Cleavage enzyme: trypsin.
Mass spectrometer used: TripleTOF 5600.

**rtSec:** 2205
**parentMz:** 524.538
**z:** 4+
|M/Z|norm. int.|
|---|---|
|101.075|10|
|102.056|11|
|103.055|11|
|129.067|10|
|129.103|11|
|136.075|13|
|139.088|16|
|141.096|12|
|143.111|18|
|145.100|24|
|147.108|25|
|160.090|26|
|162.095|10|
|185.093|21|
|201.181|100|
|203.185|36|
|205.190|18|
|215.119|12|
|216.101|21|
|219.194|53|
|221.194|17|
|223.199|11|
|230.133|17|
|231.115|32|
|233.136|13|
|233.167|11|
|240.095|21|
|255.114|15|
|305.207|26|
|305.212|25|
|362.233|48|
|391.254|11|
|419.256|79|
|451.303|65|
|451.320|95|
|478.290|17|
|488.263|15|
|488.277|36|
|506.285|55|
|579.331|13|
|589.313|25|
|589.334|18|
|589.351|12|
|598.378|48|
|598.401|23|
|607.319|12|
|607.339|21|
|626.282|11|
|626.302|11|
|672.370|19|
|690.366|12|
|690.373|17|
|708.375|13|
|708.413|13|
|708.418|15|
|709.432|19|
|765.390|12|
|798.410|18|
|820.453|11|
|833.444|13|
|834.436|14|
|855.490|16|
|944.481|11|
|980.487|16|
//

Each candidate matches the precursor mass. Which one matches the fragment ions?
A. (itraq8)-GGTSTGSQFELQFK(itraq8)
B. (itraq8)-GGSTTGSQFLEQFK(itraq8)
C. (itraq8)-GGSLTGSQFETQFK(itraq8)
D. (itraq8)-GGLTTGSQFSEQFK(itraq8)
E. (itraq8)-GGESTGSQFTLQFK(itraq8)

The answer is B.

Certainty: 99%
Peaks accounted for: 102.056 (imm E), 305.212 (tag ion), 362.233 (b1), 391.254 (a2), 419.256 (b2), 451.320 (y1), 478.290 (a3), 488.277 (b3-18), 506.285 (b3), 589.334 (b4-18), 598.378 (y2), 607.339 (b4), 690.373 (b5-18), 708.375 (b5), 709.432 (y3-17), 765.390 (b6), 834.436 (b7-18), 855.490 (y4), 980.487 (b8)